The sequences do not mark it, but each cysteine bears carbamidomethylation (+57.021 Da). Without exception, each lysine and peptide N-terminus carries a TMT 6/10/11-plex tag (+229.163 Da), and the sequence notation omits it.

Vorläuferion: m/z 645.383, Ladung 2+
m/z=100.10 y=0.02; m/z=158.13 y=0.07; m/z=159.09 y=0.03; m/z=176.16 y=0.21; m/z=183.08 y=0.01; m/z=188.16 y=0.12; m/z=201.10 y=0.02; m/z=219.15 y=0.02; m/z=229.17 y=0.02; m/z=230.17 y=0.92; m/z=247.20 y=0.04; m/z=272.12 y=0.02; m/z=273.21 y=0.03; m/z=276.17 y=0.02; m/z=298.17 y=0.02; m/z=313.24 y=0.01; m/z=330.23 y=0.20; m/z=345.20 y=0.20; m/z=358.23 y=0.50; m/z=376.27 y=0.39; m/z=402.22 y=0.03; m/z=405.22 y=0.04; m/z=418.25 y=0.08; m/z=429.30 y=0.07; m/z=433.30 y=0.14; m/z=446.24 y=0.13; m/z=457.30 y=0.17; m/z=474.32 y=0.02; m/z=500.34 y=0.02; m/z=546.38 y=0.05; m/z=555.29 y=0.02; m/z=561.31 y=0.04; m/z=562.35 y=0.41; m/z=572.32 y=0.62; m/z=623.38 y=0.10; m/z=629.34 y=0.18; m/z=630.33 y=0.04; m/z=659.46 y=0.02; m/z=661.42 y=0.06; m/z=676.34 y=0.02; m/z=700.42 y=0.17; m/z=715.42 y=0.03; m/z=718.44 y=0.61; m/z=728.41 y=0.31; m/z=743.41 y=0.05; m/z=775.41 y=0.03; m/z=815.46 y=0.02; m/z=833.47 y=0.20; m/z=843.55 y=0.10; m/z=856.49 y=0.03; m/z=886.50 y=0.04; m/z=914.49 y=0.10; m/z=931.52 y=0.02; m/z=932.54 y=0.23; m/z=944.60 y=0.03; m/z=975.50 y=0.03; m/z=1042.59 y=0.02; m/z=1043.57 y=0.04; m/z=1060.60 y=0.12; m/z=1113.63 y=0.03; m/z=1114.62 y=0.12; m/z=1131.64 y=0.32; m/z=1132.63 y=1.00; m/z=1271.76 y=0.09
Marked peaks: 376.27 y1, 562.35 y2, 661.42 y3, 718.44 y4, 833.47 y5, 932.54 y6, 358.23 b1, 457.30 b2, 572.32 b3, 629.34 b4, 728.41 b5, 914.49 b6, 815.46 y5-H2O, 555.29 b3-NH3, 330.23 a1, 429.30 a2, 700.42 a5, 886.50 a6, 272.12 internal VDG, 159.09 imm. W, 230.17 tag ion
Assignment: QVDGVWK
Reliability: very strong
Molecular formula: C54[13C]8H98N12[15N]2O15 | Explained intensity: 60% | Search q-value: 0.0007 | Neutral mass: 1288.751 Da

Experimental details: The sample comes from Nematostella vectensis. Experimental condition: material: decellularized mesoglea (extracellular matrix). Digestion enzyme: trypsin. Measured on Q Exactive.